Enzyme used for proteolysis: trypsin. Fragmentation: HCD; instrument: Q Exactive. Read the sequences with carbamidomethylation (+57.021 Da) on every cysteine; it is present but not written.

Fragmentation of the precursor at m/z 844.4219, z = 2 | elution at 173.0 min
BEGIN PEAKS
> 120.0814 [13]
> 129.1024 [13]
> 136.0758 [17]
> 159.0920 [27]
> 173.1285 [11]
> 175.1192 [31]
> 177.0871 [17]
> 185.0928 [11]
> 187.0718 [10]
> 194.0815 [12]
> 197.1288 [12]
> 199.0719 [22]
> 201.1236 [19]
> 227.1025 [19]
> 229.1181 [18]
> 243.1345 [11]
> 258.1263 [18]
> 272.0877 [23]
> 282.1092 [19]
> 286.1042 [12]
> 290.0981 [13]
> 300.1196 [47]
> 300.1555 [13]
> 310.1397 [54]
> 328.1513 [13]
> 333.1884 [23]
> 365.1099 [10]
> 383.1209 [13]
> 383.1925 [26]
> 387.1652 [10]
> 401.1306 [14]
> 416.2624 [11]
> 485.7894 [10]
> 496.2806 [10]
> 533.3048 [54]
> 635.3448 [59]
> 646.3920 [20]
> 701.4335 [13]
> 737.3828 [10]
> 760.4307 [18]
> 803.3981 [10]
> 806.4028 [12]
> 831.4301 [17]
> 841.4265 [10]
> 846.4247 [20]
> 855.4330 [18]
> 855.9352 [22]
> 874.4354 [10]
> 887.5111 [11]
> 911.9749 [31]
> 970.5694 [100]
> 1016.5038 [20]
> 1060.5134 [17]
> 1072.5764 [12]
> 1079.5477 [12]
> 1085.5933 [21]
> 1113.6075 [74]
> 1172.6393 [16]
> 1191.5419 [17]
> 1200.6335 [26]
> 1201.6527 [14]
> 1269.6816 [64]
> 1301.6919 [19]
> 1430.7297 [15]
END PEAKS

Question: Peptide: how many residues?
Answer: The peptide has 14 residues.

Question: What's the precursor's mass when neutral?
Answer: A neutral mass of 1686.829 Da follows from (m/z − 1.00728) × 2.

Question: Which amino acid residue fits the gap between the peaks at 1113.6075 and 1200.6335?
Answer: The residue mass of serine (S) is 87.0320, which matches the gap of 87.0260.

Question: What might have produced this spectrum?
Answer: WAETSPEWSVVIQR
How sure: fairly high, 90%

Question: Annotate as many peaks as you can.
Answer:
175.12 y(1)
416.26 y(3)
701.43 y(6)
887.51 y(7)
1113.61 y(9)
1200.63 y(10)
1301.69 y(11)
1430.73 y(12)
258.13 b(2)
387.17 b(3)
159.09 imm(W)

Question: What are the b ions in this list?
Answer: b2 and b3.

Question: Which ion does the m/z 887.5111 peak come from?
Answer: m/z 887.5111 is identified as y(7), representing the last 7 residues (WSVVIQR), charge 1+.

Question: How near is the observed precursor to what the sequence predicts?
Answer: Using the theoretical m/z of 844.4256, one obtains an error of -4.3 ppm.

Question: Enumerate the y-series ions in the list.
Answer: y1, y3, y6, y7, y9, y10, y11 and y12.